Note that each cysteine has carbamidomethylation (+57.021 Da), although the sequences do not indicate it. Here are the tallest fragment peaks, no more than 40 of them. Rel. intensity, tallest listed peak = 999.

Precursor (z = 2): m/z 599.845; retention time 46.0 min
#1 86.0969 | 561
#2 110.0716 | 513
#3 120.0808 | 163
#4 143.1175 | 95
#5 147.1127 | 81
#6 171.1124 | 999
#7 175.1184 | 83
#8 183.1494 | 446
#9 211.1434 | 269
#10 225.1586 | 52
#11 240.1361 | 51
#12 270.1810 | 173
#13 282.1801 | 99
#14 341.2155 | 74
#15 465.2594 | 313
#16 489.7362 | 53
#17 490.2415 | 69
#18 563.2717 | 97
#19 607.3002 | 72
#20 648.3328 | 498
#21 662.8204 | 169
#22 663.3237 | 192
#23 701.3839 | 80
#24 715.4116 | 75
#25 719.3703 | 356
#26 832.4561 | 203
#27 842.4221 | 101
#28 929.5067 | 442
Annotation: y_1 (147.1127), y_6 (648.3328), y_7 (719.3703), y_8 (832.4561), y_9 (929.5067), y_9^2 (465.2594), b_2 (171.1124), b_3 (270.1810), a_2 (143.1175), PL-CO internal (183.1494), PL internal (211.1434), APA internal (240.1361), PLA internal (282.1801), immonium L/I (86.0969), immonium F (120.0808)
Top hit: VAVPLAPAAFDK (confident, 99%)
Mods: none
Cleavages seen: 6 of 11
Protein: Beta-lactamase family protein (CCNA_03603, A0A0H3CDJ1)
Position in protein: 382-393
Precursor neutral mass: 1197.675 Da

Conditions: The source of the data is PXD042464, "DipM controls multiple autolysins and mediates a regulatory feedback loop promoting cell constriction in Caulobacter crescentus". Taxon: Caulobacter vibrioides. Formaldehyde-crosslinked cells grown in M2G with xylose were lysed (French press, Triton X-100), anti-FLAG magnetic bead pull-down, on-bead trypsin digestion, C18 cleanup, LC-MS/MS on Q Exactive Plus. Sample details: strain: NA1000 derivative; material: cells; extract: anti-FLAG co-immunoprecipitation after formaldehyde crosslinking. The protease here was trypsin. Peptides were fragmented with HCD and the spectra were recorded on Q Exactive Plus.